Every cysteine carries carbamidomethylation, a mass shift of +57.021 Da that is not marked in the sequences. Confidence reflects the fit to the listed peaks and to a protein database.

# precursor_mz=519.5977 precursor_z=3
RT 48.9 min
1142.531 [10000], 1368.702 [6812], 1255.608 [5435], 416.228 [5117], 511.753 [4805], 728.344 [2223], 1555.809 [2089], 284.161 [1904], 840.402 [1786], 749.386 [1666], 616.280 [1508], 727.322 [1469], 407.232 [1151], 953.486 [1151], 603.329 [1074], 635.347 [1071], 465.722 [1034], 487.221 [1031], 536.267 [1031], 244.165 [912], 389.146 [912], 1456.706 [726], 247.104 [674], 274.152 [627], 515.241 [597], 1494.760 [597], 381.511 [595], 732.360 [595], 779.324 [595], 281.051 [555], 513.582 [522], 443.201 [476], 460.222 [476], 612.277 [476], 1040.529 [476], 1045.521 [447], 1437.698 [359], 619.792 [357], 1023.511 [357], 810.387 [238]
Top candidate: TSILPDENRDPSGR (90%)
Modifications: none | Formula: C63H105N21O25 | Precursor mass error: +7.8 ppm | Matched intensity: 50% | Residues whose order the peaks leave open: T1-S2, P5-D6, E7-D10, S12-R14
Fragment ions: 284.161 b3-H2O, 416.228 y4, 465.722 y8^2, 513.582 precursor-H2O^3, 612.277 internal PDENR, 619.792 b11^2, 1142.531 y10, 1255.608 y11, 1368.702 y12, 1437.698 y13-H2O

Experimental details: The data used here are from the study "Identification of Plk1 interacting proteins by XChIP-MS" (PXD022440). The biological material was derived from Xenopus laevis. Conditions of this sample: material: chromatin immunoprecipitate from sperm nuclei replicated in egg extract; extract: formaldehyde cross-linked chromatin immunoprecipitation, in-gel tryptic digest. The proteins underwent trypsin digestion. The measurements were made on TripleTOF 4600.